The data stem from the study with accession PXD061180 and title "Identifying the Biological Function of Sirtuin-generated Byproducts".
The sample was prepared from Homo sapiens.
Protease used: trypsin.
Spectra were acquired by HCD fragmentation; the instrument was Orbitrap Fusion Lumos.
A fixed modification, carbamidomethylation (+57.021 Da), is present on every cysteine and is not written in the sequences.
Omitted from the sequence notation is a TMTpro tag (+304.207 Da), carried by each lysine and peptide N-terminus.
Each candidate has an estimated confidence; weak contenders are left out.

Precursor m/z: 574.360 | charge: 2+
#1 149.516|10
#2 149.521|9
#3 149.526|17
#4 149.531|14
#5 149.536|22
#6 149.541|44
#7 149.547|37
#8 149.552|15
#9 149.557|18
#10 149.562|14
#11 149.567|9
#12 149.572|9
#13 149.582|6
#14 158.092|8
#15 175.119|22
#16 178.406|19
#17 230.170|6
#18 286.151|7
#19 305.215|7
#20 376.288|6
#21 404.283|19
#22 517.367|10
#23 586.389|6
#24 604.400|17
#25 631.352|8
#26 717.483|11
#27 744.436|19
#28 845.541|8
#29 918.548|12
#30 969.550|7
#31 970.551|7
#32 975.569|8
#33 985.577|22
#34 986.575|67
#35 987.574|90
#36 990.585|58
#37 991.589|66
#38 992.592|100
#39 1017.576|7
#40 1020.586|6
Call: VISLQGAR - 0.99
Mods: only the fixed ones
Elemental formula: C44[13C]7H91N13[15N]2O14
Intensity explained: 17%
Bonds covered: 6 of 7
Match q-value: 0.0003
Precursor neutral mass: 1146.705 Da
Peptide ends: one end was not made by the enzyme
Ions assigned:
175.119	y1
631.352	y6
744.436	y7
404.283	b1
517.367	b2
604.400	b3
717.483	b4
845.541	b5
158.092	y1-NH3
286.151	y3-NH3
586.389	b3-H2O
376.288	a1
305.215	intact tag